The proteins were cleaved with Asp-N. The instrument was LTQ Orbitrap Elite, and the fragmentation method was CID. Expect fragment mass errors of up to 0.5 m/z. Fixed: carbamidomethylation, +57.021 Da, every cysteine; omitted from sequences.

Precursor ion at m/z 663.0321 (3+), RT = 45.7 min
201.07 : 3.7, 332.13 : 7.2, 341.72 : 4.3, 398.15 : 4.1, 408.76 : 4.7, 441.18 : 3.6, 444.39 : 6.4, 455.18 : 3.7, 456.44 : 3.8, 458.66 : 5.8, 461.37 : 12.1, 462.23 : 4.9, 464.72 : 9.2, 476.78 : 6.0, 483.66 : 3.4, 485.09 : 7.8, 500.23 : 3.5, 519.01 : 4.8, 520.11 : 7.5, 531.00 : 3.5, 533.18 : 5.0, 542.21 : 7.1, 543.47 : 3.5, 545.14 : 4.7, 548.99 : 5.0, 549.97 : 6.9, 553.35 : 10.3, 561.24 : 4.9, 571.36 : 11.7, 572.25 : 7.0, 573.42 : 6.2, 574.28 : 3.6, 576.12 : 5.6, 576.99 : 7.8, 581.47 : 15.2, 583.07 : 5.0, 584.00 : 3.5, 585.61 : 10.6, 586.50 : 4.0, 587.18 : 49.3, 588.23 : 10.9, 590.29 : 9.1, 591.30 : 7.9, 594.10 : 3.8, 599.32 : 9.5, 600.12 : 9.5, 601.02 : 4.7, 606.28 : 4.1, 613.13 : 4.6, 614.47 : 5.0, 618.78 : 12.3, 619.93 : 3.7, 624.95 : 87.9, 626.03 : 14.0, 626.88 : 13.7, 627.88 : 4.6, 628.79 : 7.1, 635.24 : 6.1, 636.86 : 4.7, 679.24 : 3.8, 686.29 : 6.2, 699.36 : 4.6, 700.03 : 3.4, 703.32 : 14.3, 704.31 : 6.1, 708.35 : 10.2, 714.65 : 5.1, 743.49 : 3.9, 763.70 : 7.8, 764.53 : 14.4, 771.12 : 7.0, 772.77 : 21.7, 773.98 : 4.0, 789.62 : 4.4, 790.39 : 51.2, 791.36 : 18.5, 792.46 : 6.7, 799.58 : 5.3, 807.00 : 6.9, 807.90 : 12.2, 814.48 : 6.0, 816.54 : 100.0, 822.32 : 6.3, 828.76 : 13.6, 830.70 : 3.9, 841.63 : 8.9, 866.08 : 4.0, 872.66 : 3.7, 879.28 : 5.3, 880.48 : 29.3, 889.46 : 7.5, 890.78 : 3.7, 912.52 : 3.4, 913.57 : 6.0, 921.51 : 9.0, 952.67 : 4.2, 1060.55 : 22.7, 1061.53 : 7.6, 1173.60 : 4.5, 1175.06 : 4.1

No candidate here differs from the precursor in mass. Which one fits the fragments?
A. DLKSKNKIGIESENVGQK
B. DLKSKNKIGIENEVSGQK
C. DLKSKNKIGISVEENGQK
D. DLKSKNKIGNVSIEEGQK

(D)
Number of matched b and y ions: 17 for A, 16 for B, 18 for C and 23 for D.

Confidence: confident, 99%
Peak assignments: 332.13 y3 | 461.37 y4 | 462.23 y4 isotope | 464.72 b8²⁺ | 587.18 y11²⁺ or y16³⁺ | 590.29 y5 | 599.32 b11²⁺ | 624.95 y17³⁺ | 703.32 y6 | 704.31 y6 isotope | 708.35 y13²⁺ | 772.77 y14²⁺ | 790.39 y7 | 791.36 y7 isotope | 814.48 b7 | 828.76 b15²⁺ | 880.48 y16²⁺ | 889.46 y8 | 1060.55 y10 | 1061.53 y10 isotope | 1173.60 y11